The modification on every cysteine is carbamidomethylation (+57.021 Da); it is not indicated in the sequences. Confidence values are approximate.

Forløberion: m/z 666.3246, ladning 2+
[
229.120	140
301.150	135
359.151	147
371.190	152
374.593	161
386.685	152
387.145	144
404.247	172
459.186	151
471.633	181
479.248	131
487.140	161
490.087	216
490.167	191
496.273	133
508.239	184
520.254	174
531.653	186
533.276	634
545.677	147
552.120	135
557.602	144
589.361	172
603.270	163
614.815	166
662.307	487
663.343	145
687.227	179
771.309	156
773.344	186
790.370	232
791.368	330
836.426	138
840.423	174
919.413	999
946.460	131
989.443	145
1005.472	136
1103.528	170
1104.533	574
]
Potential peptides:
  VEALEQEAASER	very likely, 90%
Theoretical neutral mass: 1330.6365 Da
Mass error: -1.4 ppm
Matched intensity: 39%
Backbone bonds with an ion: 5 of 11
Residues whose order the peaks leave open: V1-E2, A3-L4, A8-R12
Annotation: [(229.120, "b2"), (371.190, "internal LEQ"), (386.685, "y7-H2O^2+"), (508.239, "y9-NH3^2+"), (533.276, "y5"), (662.307, "y6"), (773.344, "y7-NH3"), (790.370, "y7"), (919.413, "y8"), (1103.528, "y10")]

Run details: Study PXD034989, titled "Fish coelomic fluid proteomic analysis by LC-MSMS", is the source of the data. Peptides were generated by digestion with trypsin. Spectrometer: timsTOF Pro.